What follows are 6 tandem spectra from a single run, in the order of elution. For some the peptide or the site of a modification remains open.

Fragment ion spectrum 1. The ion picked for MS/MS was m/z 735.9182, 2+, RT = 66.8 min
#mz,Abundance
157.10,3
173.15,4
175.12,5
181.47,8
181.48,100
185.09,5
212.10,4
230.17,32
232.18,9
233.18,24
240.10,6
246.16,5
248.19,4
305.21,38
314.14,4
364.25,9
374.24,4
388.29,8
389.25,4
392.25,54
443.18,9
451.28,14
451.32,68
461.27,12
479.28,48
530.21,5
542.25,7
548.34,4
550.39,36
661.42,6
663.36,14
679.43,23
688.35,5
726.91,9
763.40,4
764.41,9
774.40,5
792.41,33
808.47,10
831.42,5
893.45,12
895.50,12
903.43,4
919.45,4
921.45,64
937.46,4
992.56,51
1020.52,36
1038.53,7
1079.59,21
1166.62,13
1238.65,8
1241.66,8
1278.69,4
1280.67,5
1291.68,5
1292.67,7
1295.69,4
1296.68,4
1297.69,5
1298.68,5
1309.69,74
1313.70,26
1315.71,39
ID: (tmtpro)-SSPSEEVK(tmtpro)
Confidence: confident, 99%
Lower-ranked matches: none found
Identified fragments: 157.10 int SP-CO, 185.09 int SP, 305.21 cleaved tag, 314.14 int PSE, 364.25 a(1), 392.25 b(1), 443.18 int PSEE, 451.28 a(2), 451.32 y(1), 461.27 b(2)-H2O, 479.28 b(2), 542.25 int PSEEV, 548.34 a(3), 550.39 y(2), 661.42 y(3)-H2O, 663.36 b(4), 679.43 y(3), 726.91 prec-H2O++, 764.41 a(5), 774.40 b(5)-H2O, 792.41 b(5), 808.47 y(4), 893.45 a(6), 895.50 y(5), 903.43 b(6)-H2O, 921.45 b(6), 992.56 y(6), 1020.52 b(7), 1079.59 y(7)

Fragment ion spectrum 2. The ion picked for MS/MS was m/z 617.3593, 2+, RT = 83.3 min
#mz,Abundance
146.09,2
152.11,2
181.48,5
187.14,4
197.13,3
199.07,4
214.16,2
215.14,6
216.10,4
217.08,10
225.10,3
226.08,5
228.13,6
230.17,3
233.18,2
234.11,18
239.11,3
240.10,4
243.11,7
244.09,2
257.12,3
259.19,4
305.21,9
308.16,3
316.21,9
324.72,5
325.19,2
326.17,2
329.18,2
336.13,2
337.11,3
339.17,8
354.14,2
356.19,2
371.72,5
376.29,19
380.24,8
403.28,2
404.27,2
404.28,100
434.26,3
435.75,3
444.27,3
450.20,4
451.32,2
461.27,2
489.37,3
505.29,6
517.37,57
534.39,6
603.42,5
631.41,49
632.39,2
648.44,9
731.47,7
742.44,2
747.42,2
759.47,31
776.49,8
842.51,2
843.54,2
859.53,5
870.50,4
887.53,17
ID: (tmtpro)-VLNQQLTN
Confidence: confident, 99%
Lower-ranked matches: none found
Identified fragments: 187.14 int LT-CO, 197.13 int LT-H2O, 215.14 int LT, 216.10 y(2)-H2O, 217.08 y(2)-NH3, 228.13 int LN, 234.11 y(2), 243.11 int NQ, 257.12 int QQ, 305.21 cleaved tag, 329.18 y(3)-H2O, 356.19 int LNQ, 376.29 a(1), 404.28 b(1), 489.37 a(2), 517.37 b(2), 603.42 a(3), 631.41 b(3), 731.47 a(4), 742.44 b(4)-NH3, 759.47 b(4), 859.53 a(5), 870.50 b(5)-NH3, 887.53 b(5)

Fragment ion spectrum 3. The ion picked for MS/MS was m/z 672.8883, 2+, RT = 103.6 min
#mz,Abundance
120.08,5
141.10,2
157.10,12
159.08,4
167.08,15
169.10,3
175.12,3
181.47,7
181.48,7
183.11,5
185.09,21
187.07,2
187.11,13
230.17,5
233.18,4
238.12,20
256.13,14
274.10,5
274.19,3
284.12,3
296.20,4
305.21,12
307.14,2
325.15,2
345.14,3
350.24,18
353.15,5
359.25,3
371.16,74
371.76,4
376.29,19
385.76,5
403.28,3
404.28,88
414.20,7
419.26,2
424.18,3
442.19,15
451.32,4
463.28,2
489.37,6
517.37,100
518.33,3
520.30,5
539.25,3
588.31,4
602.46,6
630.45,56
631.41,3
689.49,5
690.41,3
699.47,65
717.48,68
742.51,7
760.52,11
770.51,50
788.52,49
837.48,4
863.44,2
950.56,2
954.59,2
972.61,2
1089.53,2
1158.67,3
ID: (tmtpro)-VIISAPSADAP
Confidence: confident, 99%
Lower-ranked matches: none found
Identified fragments: 157.10 int PS-CO, 159.08 int SA, 167.08 int PS-H2O, 169.10 y(2)-H2O, 185.09 int PS, 187.07 int AD, 187.11 y(2), 238.12 int SAP-H2O, 256.13 int SAP, 274.10 int SAD, 284.12 y(3)-H2O, 305.21 cleaved tag, 345.14 int SADA, 371.16 int PSAD, 376.29 a(1), 404.28 b(1), 442.19 y(5)-H2O, 489.37 a(2), 517.37 b(2), 539.25 y(6)-H2O, 602.46 a(3), 630.45 b(3), 689.49 a(4), 699.47 b(4)-H2O, 717.48 b(4), 760.52 a(5), 770.51 b(5)-H2O, 788.52 b(5), 954.59 b(7)-H2O, 972.61 b(7), 1158.67 b(9)

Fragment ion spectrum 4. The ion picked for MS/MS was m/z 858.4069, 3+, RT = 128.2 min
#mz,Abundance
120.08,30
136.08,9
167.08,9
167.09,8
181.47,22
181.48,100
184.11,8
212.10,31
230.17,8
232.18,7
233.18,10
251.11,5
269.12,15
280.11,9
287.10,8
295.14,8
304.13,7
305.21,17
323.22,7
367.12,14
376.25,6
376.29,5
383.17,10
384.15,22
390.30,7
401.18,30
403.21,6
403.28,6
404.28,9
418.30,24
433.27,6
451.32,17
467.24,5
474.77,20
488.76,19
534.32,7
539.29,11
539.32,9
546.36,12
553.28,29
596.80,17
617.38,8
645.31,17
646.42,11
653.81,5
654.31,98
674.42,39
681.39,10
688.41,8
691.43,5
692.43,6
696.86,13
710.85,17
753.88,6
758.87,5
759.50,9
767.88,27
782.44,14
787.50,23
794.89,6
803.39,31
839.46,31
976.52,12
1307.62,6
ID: (tmtpro)-QTFTGHESDINAIC(cam)FFPNGN
Confidence: confident, 99%
Lower-ranked matches: none found
Identified fragments: 120.08 imm. F, 184.11 int PN-CO, 212.10 int PN, 269.12 int PNG, 287.10 y(3)-NH3, 304.13 y(3), 305.21 cleaved tag, 383.17 y(4)-H2O, 384.15 y(4)-NH3, 401.18 y(4), 433.27 b(1), 488.76 b(6)++, 534.32 b(2), 553.28 b(7)++, 596.80 b(8)++, 645.31 b(9)-H2O++, 654.31 b(9)++, 681.39 b(3), 710.85 b(10)++, 758.87 b(11)-H2O++, 767.88 b(11)++, 782.44 b(4), 794.89 b(12)-NH3++, 803.39 b(12)++, 839.46 b(5), 976.52 b(6), 1307.62 b(9)

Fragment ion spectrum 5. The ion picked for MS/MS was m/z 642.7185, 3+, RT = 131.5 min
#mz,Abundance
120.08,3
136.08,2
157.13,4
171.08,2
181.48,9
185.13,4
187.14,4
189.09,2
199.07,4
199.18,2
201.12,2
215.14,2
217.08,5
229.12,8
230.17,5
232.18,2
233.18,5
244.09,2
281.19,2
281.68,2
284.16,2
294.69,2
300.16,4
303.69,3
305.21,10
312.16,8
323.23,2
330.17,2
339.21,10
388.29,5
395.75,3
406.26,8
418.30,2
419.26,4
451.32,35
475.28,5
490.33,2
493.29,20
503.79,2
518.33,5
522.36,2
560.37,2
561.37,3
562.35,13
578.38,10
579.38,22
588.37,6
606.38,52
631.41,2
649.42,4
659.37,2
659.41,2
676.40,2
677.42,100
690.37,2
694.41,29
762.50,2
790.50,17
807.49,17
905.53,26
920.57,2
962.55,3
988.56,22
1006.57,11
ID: (tmtpro)-TSIAIDTIIN(deam)QK(tmtpro)
Confidence: confident, 99%
Lower-ranked matches: none found
Identified fragments: 157.13 int IA-CO, 185.13 int IA, 187.14 int TI-CO, 189.09 int DT-CO, 199.07 int DT-H2O, 201.12 int SI, 215.14 int TI, 217.08 int DT, 229.12 int ID, 244.09 int N(deam)Q, 281.68 y(2)-NH3++, 300.16 int AID, 305.21 cleaved tag, 312.16 int IDT-H2O, 330.17 int IDT, 406.26 b(1), 451.32 y(1), 475.28 b(2)-H2O, 493.29 b(2), 561.37 y(2)-H2O, 562.35 y(2)-NH3, 578.38 a(3), 579.38 y(2), 588.37 b(3)-H2O, 606.38 b(3), 649.42 a(4), 659.41 b(4)-H2O, 677.42 b(4), 694.41 y(3), 762.50 a(5), 790.50 b(5), 807.49 y(4), 905.53 b(6), 920.57 y(5), 988.56 b(7)-H2O, 1006.57 b(7)

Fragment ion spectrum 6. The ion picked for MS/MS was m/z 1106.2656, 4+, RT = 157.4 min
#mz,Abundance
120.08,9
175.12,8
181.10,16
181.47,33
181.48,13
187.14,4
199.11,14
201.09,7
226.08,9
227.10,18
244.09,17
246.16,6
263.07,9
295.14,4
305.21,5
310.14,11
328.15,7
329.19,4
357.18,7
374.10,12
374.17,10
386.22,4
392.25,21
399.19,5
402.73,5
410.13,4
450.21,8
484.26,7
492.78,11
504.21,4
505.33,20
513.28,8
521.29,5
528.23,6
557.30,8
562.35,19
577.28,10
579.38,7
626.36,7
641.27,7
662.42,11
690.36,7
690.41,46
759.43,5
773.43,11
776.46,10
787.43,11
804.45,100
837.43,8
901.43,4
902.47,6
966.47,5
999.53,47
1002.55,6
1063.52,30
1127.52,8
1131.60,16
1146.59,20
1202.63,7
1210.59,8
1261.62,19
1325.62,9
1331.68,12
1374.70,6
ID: (tmtpro)-SLGQNPTEAELQDM(ox)INEVDADGNGTIDFPEFLTMM(diox)AR
Confidence: doubtful, 25%
Lower-ranked matches: (tmtpro)-SLGQNPTEAELQDM(ox)INEVDADGNGTIDFPEFLTM(diox)MAR - doubtful, 15%; something else - tentative, 60%
These differ only in where the modification sits.
Identified fragments for the first candidate: 120.08 imm. F, 175.12 y(1), 244.09 int ADG, 246.16 y(2), 305.21 cleaved tag, 310.14 int PTE-H2O, 328.15 int PTE, 357.18 int LQD, 374.17 int FPE, 392.25 b(1), 399.19 int PTEA, 504.21 int LQDM(ox), 505.33 b(2), 528.23 int PTEAE, 562.35 b(3), 641.27 y(5), 662.42 a(4), 690.41 b(4), 776.46 a(5), 787.43 b(5)-NH3, 804.45 b(5), 901.43 y(7), 1002.55 b(7), 1127.52 y(9), 1131.60 b(8), 1202.63 b(9), 1331.68 b(10)

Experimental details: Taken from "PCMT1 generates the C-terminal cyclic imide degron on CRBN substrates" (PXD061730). The study covers Homo sapiens and Mus musculus. Urea lysis, reduction and alkylation, methanol-chloroform precipitation, Lys-C/trypsin digestion, TMTpro 16-plex labelling, high-pH reverse-phase fractionation into 20 pooled fractions, LC-MS/MS on an Orbitrap Eclipse. Conditions of this sample: run type: fraction series; material: hippocampus; tmt channels: wild type and Crbn knockout mice (4 each); fraction: 10. Protease used: trypsin. Instrument and fragmentation method: Orbitrap Eclipse, HCD.